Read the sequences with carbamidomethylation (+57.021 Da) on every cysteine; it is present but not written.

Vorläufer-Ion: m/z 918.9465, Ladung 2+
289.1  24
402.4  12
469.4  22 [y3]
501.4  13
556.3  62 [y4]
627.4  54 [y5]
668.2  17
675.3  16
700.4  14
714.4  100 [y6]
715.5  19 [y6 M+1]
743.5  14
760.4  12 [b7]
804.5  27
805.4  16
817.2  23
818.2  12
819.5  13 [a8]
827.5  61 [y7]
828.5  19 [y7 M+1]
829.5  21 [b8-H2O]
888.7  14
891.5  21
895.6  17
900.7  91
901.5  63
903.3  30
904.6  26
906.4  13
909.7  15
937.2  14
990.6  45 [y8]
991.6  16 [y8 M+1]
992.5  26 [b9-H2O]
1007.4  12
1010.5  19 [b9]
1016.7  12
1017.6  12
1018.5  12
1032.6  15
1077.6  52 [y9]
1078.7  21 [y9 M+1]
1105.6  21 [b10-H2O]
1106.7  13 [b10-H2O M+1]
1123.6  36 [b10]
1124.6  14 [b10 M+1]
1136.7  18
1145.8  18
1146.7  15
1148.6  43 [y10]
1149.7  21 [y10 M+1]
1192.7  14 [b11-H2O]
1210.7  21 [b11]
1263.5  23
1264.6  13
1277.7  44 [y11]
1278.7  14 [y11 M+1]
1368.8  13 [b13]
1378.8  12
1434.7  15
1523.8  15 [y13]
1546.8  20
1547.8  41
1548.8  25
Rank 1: TLVDMEASYLSASFFR (99%)
Chemical formula: C83H125N19O26S
Calculated monoisotopic mass: 1835.8764 Da
Matched intensity: 52%
Bonds covered: 10 of 15
Protein: Dynamin-related GTPase (CHLRE_05g245950v5, A0A2K3DS62)
Position in protein: 482-497

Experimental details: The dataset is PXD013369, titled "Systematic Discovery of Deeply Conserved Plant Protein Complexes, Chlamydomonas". The sample comes from Chlamydomonas reinhardtii. Conditions of this sample: run type: fraction series; strain: UTEX 2337 (cell wall-less); material: whole cells; extract: nuclear extract (CelLytic PN kit); method: size exclusion fractionation (BioSep-SEC-s4000), Orbitrap Fusion; fraction: 27. Digested with trypsin. Fragment tolerance: 0.5 m/z.